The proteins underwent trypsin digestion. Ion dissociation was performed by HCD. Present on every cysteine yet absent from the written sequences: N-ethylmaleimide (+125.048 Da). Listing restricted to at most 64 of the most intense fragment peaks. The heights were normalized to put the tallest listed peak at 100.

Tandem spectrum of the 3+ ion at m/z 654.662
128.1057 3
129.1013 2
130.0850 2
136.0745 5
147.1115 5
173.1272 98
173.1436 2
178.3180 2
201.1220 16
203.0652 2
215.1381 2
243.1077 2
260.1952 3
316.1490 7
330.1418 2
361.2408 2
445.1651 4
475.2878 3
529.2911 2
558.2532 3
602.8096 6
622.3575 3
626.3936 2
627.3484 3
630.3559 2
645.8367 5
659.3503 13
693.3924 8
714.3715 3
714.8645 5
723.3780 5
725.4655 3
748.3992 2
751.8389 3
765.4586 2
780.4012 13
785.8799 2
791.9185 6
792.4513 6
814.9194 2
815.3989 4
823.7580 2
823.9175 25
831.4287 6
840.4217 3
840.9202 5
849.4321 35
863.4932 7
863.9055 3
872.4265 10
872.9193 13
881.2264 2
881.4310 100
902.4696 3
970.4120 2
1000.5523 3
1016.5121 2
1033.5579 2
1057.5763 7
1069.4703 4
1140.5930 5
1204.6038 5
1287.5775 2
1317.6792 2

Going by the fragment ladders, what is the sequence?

A precursor at m/z 654.662 with charge 3+ means a neutral mass of 1960.964 Da.

Beginning at water plus a proton (19.018), read the y ions from the C-terminus:
y1 147.1115: +128.0937 = K
y2 260.1952: +113.0837 = L/I
y3 361.2408: +101.0456 = T
y4 475.2878: +114.0470 = N
y5 622.3575: +147.0697 = F
y6 693.3924: +71.0349 = A
y7 792.4513: +99.0589 = V
y8 863.4932: +71.0419 = A
y9 1000.5523: +137.0591 = H
y10 1057.5763: +57.0240 = G
y11 1204.6038: +147.0275 = M(+15.99)
y12 1317.6792: +113.0754 = L/I
Delta (MH+ - last y): 644.29 = an open gap

With a proton (1.007) as the starting point, the b ladder from the N-terminus reads:
b2 201.1220: +200.1147 = a mass that would fit L/I + S, or T + V
b3 316.1490: +115.0270 = D

Across the two ladders, b 316.1490 to the complement of y 1317.6792: 329.15 = an open gap

Putting the steps together: [gap 200.1147]D[gap 329.15]LM[Oxidation]GHAVAFNTLK. This is not a full sequence. L = Leu or Ile.

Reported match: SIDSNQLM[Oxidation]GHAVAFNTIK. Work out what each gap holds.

The gap of 200.1147 is SI, calculated 200.116.
The gap of 329.15 is SNQ, calculated 329.134.
The whole peptide comes to 1960.968 Da, against 1960.964 measured.

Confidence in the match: confident, 99%
Peak labels: y1 at 147.1115, y2 at 260.1952, y3 at 361.2408, y4 at 475.2878, y5 at 622.3575, y6 at 693.3924, y7 at 792.4513, y8 at 863.4932, y9 at 1000.5523, y10 at 1057.5763, y10++ at 529.2911, y11 at 1204.6038, y11++ at 602.8096, y12 at 1317.6792, y12++ at 659.3503, y13++ at 723.3780, y14++ at 780.4012, y15++ at 823.9175, y16++ at 881.4310, b2 at 201.1220, b3 at 316.1490, y1-H2O at 129.1013, y1-NH3 at 130.0850, y12-CH4SO++ at 627.3484, y13-H2O++ at 714.3715, y13-NH3++ at 714.8645, y14-CH4SO++ at 748.3992, y15-CH4SO++ at 791.9185, y15-H2O++ at 814.9194, y15-NH3++ at 815.3989, y16-CH4SO++ at 849.4321, y16-H2O++ at 872.4265, y16-NH3++ at 872.9193, a2 at 173.1272, int DS at 203.0652, int TI at 215.1381, int NQ at 243.1077, int SNQ at 330.1418, int DSNQ at 445.1651